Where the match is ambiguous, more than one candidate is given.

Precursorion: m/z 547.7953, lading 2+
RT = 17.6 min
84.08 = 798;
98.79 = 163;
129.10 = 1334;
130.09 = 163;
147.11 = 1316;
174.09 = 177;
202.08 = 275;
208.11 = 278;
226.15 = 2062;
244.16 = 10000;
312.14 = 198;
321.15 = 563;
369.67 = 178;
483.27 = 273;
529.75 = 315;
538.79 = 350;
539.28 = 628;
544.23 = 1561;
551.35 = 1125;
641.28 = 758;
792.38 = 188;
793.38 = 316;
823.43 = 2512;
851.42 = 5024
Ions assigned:
- y1, 147.11
- y2, 244.16
- y5, 551.35
- y8++, 483.27
- b4, 544.23
- b5, 641.28
- b5++, 321.15
- b6++, 369.67
- b7, 851.42
- y1-H2O, 129.10
- y1-NH3, 130.09
- y2-H2O, 226.15
- b5-H2O++, 312.14
- a7, 823.43
- precursor-H2O++, 538.79
- precursor-NH3++, 539.28
- K-NH3 immonium, 84.08
Peptide: EREEPPLPK (99%)
Modified residues: none
Elemental formula: C48H79N13O16
Theoretical neutral mass: 1093.5768 Da
Precursor mass error: -0.7 ppm
Share of listed intensity explained: 94%
Bonds covered: 6 of 8
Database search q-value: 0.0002
Protein match: RNA annealing protein YRA2 (YRA2, P36036)
Organism: Saccharomyces cerevisiae
Neutral mass: 1093.576 Da

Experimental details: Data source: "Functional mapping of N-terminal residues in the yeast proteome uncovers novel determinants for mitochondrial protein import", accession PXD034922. This one is from Saccharomyces cerevisiae. The study tests whether N-terminal acetyltransferases NatA, NatB and NatC bind translating ribosomes that make specific sets of proteins, especially mitochondrial precursors for NatC. Protein A-tagged catalytic subunits (Ard1p, Nat3p, Mak3p) were immunoprecipitated by selective translating ribosome affinity purification, with an untagged strain as control. Co-purified proteins were identified by label-free LC-MS/MS in two independent experiments. Conditions of this sample: strain: BY4741; material: cells; genotype: NAT3-protein A tagged; treatment: bait Nat3p (NatB); extract: IgG affinity purification of translating ribosomes (sel-TRAP). Peptides were produced with trypsin as the protease. These are HCD spectra acquired on Q Exactive.